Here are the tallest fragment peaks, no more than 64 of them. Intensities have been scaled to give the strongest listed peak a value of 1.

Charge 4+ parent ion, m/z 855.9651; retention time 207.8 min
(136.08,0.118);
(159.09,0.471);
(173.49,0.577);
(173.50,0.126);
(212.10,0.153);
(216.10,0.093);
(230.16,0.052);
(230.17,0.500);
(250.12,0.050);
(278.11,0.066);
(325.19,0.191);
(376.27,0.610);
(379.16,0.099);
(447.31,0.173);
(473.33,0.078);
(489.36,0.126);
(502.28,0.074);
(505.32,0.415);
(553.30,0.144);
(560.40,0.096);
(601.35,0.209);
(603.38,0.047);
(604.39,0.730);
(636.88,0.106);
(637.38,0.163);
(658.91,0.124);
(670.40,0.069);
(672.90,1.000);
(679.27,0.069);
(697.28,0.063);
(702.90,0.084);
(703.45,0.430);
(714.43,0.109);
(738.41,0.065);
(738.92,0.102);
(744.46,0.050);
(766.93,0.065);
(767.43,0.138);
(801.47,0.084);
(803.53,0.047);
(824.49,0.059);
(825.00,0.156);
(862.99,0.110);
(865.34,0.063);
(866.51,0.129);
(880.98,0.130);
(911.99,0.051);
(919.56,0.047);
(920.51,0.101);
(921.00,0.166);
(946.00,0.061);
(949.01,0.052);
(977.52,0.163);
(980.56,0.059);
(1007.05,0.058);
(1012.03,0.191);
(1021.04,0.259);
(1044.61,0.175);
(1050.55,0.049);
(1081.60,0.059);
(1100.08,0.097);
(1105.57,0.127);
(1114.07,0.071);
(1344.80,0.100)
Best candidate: (+229.16)-NSAVISWK(+229.16)PPADDGGSWITNYVVEK(+229.16) (firm, 99%)
Modifications: a TMT 6/10/11-plex tag on the N-terminus, a TMT 6/10/11-plex tag on K8 and a TMT 6/10/11-plex tag on K25 | Formula: C148[13C]12H245N34[15N]3O45 | Calculated monoisotopic mass: 3419.8334 Da | Precursor error: -0.6 ppm | Intensity explained: 64% | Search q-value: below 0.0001 | Precursor neutral mass: 3419.831 Da
Fragment ions: b8(2+) at 672.90, y3 at 604.39, y1 at 376.27, cleaved tag at 230.17, W immonium at 159.09, y4 at 703.45, y2 at 505.32, b16(2+) at 1021.04, b4 at 601.35, b16-H2O(2+) at 1012.03, b13(2+) iso1 at 921.00, b15(2+) at 977.52, y5 at 866.51, b17-NH3(2+) at 1105.57, Y immonium at 136.08, b12(2+) at 862.99, b5 at 714.43, b13(2+) at 920.51, b8 at 1344.80, internal-TNY at 379.16, internal-TN at 216.10, b6 at 801.47, b3 at 502.28, b17(2+) at 1114.07, internal-NY at 278.11, y7 at 1081.60, y6 at 980.56, b14(2+) at 949.01, b13-NH3(2+) at 911.99, internal-ISWK(+229.16) at 744.46, internal-NY-CO at 250.12

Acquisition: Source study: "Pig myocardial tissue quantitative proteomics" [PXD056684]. Species of origin: Sus scrofa domesticus. Sample conditions: strain: Large White; material: myocardial tissue. The digestion used trypsin. For these measurements the instrument was Orbitrap Fusion and fragmentation was done by HCD.